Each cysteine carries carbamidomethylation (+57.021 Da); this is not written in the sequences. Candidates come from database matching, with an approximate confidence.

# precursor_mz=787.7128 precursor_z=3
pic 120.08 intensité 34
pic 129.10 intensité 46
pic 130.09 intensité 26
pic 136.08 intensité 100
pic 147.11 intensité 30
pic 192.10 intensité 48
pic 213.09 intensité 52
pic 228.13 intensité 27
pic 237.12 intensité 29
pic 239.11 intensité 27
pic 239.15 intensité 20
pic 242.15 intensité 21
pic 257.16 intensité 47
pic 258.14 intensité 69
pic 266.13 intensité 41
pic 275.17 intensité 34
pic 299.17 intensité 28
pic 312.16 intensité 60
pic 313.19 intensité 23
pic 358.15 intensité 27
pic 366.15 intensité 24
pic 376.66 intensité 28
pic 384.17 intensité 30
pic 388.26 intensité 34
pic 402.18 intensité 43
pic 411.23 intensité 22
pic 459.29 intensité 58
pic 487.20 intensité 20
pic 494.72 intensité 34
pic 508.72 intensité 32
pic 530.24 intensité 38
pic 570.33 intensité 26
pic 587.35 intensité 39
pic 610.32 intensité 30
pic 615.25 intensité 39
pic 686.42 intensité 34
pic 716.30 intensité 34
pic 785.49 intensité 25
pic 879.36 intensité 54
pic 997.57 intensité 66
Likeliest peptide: YTHQGEYHAYNPDVVQALQK (prob. 0.99)
PTMs: none | Precursor error: -0.8 ppm | Explained intensity: 83% | Protein: Glutamate synthase [NADPH] large chain (gltB, B4EXM7) | Stretches of unproven order: Y1-H3, G5-E6, A9-N11, P12-D13
Fragment annotation: 129.10 y1-H2O; 130.09 y1-NH3; 136.08 Imm-Y; 147.11 y1; 213.09 internal-PD; 228.13 internal-VQ; 237.12 a2; 239.11 internal-TH; 242.15 internal-LQ; 257.16 y2-H2O; 258.14 y2-NH3; 266.13 internal-HQ; 275.17 y2; 299.17 internal-VQA; 312.16 internal-PDV; 313.19 internal-QAL; 384.17 b3-H2O; 388.26 y3; 402.18 b3; 411.23 internal-PDVV; 459.29 y4; 487.20 internal-GEYH; 508.72 b8²⁺; 530.24 b4; 570.33 y5-NH3; 587.35 y5; 610.32 internal-PDVVQA; 686.42 y6; 716.30 b6; 785.49 y7; 879.36 b7; 997.57 y9

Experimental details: The study covers Candida albicans and Proteus mirabilis HI4320. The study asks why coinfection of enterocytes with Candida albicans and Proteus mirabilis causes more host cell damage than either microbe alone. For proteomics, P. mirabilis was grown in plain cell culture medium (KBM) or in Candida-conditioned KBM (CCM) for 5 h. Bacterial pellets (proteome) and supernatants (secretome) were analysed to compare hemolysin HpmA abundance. Conditions of this sample: strain: HI4320; medium: KBM cell culture medium; treatment: none (unconditioned medium); time: 5 h. Digested with trypsin. MS used: Q Exactive HF.